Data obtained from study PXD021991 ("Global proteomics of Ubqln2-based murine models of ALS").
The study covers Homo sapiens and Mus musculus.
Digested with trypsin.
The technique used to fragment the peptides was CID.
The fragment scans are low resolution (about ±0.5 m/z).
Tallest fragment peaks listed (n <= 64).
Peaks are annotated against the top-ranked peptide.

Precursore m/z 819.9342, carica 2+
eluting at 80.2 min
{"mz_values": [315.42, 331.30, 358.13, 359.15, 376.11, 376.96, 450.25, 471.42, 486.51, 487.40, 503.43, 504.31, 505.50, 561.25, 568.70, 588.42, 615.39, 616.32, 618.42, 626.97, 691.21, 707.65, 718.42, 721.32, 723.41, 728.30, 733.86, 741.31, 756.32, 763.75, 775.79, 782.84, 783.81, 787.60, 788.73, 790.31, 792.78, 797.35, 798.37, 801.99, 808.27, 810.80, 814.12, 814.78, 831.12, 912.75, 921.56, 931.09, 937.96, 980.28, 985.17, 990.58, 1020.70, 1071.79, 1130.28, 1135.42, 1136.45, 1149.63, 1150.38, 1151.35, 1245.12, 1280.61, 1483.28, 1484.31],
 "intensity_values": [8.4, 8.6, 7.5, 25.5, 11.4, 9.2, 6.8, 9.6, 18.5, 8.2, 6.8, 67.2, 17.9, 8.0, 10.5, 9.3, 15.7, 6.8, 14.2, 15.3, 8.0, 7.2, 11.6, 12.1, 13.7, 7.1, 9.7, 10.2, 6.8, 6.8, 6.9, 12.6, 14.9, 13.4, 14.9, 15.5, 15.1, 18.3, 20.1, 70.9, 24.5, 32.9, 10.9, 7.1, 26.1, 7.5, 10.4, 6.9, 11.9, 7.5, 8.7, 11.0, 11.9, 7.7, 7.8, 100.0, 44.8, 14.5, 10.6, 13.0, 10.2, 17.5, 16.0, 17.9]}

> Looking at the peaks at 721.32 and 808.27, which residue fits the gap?
The residue matching the gap of 86.95 is serine (S), residue mass 87.03.

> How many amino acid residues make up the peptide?
Its length is 10 residues.

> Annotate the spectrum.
{"y1 +K[TMT6plex]": 376.11, "y2 +Q": 504.31, "y4 +VD": 718.42, "y8": 1149.63, "y9 +M": 1280.61, "b1 +[TMT6plex]-E": 359.15, "b3 +MA": 561.25, "b4 +C[Carbamidomethyl]": 721.32, "b5 +S": 808.27, "b8 +IVD": 1135.42, "y1-H2O": 358.13, "b5-H2O": 790.31, "a1": 331.30, "prec-H2O^2": 810.80, "y2+i": 505.50, "b8+i": 1136.45}

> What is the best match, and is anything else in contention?
[TMT6plex]-EMAC[Carbamidomethyl]SIVDQK[TMT6plex] - almost certain

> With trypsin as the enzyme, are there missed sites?
It has none.